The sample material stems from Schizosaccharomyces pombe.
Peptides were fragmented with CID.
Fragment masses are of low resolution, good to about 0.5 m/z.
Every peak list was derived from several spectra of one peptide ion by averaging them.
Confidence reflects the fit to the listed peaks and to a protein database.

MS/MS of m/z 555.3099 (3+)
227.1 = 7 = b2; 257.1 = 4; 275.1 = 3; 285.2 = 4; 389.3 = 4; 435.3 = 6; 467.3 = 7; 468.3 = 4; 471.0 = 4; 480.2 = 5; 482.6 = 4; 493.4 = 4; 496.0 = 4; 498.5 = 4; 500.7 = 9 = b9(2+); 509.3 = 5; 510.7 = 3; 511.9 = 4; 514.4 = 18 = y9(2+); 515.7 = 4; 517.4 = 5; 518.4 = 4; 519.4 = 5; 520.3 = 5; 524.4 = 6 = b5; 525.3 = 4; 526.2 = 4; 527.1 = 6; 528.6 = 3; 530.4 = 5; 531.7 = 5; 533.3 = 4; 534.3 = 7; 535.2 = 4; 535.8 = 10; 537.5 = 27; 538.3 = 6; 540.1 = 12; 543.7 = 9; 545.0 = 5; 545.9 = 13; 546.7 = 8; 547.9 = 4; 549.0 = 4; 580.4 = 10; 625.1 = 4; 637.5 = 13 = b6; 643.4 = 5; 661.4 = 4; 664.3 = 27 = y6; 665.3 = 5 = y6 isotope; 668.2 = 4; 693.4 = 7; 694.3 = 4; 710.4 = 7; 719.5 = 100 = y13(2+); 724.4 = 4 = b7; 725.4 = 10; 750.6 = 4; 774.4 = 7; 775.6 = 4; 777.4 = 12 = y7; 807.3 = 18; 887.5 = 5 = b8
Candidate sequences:
1) LIPSLISYLDDSSIK 99%
Modified residues: none; Monoisotopic mass: 1662.9080 Da; Matched intensity: 39%; Source protein: mRNA export factor elf1 (elf1, O14134); Location: 137-151; Species: Schizosaccharomyces pombe